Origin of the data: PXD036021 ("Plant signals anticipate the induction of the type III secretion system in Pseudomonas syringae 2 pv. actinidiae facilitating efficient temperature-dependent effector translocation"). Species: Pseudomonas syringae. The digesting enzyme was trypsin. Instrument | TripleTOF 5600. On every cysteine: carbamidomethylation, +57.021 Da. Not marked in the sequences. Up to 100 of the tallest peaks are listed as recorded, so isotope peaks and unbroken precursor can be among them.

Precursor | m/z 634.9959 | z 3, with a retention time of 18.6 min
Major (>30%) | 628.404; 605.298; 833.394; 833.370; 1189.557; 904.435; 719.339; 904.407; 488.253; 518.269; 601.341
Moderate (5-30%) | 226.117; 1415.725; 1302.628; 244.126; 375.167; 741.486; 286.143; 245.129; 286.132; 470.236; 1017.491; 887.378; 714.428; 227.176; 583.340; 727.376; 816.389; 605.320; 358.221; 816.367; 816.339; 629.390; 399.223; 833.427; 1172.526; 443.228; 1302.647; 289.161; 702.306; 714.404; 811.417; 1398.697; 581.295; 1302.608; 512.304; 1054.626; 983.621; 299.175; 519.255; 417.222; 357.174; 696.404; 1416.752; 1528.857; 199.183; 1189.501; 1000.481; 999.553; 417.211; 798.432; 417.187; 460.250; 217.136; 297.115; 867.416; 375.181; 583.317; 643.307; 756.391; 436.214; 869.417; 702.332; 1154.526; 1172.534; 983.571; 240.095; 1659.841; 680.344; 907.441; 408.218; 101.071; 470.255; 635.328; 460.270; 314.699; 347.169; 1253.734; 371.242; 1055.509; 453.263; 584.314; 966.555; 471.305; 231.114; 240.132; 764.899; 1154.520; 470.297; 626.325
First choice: GSVMILLGDLANNSTQNR (almost certain, 99%)
Modified residues: none; Molecular formula: C78H135N25O28S; Calculated monoisotopic mass: 1901.9629 Da; Mass error: +1.6 ppm; Cleavages seen: 13 of 17; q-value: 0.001; Observed mass: 1901.966 Da; Order not shown by the fragments: G1-V3, G8-D9, N17-R18
Ion assignments: 289.161 [y2]; 417.222 [y3]; 518.269 [y4]; 605.298 [y5]; 719.339 [y6]; 833.394 [y7]; 904.435 [y8]; 1017.491 [y9]; 1189.557 [y11]; 1302.647 [y12]; 1415.725 [y13]; 764.899 [y14++]; 1659.841 [y15]; 244.126 [b3]; 375.167 [b4]; 488.253 [b5]; 601.341 [b6]; 714.428 [b7]; 999.553 [b10]; 702.306 [y6-NH3]; 816.367 [y7-NH3]; 887.378 [y8-NH3]; 1000.481 [y9-NH3]; 1172.526 [y11-NH3]; 643.307 [y12-NH3++]; 1398.697 [y13-NH3]; 756.391 [y14-NH3++]; 226.117 [b3-H2O]; 470.236 [b5-H2O]; 583.317 [b6-H2O]; 696.404 [b7-H2O]; 217.136 [int(MI-CO)]; 227.176 [int(IL)]; 231.114 [int(VM)]; 245.129 [int(MI)]; 357.174 [int(GDLA)]; 399.223 [int(LLGD)]; 101.071 [Q immonium]